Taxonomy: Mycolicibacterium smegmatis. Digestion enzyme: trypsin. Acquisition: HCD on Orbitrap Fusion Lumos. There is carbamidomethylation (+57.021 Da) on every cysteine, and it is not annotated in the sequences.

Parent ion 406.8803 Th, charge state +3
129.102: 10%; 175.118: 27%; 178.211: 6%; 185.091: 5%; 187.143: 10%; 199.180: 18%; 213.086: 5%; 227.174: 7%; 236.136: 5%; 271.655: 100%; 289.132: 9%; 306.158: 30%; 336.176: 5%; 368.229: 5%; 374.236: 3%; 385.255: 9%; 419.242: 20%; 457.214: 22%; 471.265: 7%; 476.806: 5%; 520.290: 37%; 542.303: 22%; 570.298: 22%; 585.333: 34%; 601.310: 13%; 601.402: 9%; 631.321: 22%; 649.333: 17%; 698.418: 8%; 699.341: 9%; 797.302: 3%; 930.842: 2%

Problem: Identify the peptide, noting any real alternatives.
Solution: AGRDGIETLMR
Estimated probability: 99%

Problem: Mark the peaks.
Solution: 175.118 -> y1, 306.158 -> y2, 419.242 -> y3, 520.290 -> y4, 649.333 -> y5, 457.214 -> b5, 570.298 -> b6, 699.341 -> b7, 289.132 -> y2-17, 631.321 -> y5-18, 542.303 -> a6